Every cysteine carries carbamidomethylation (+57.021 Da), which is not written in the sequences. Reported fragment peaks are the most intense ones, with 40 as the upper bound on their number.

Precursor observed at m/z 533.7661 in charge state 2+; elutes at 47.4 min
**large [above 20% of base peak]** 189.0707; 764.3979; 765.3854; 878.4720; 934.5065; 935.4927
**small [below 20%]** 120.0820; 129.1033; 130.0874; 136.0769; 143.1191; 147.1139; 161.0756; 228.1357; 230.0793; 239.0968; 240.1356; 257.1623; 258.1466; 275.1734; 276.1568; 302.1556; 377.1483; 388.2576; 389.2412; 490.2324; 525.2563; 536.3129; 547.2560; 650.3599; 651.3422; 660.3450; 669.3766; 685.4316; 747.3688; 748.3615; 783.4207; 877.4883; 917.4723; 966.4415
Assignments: 147.1139: y1+ +K, 276.1568: y2+ +Q(deam), 389.2412: y3+ +I, 536.3129: y4+ +F, 651.3422: y5+ +D, 765.3854: y6+ +N, 878.4720: y7+ +L, 935.4927: y8+ +G, 189.0707: b2+ +MG, 302.1556: b3+ +L, 129.1033: y1-H2O+, 130.0874: y1-NH3+, 258.1466: y2-H2O+, 747.3688: y6-H2O+, 748.3615: y6-NH3+, 917.4723: y8-H2O+, 161.0756: a2+, 525.2563: prec-NH3++, 228.1357: internal-LN, 230.0793: internal-ND, 377.1483: internal-NDF, 490.2324: internal-LNDF, 120.0820: imm. F
Likeliest peptide: MGLNDFIQ(deam)K
Est. probability: 95%
Other contenders: none
Mods: deamidation on Q8; Molecular formula: C47H75N11O15S; Monoisotopic mass: 1065.5165 Da; Mass error: +1.1 ppm; Explained intensity: 72%; Bond coverage: 8 of 8; Source protein: Serine/threonine-protein kinase Sgk1 (SGK1, O00141); Organism: Homo sapiens; Observed mass: 1065.518 Da; Order taken from the database: none

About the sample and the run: The sample was sourced from Homo sapiens. The digesting enzyme was trypsin. The spectra were recorded with HCD fragmentation.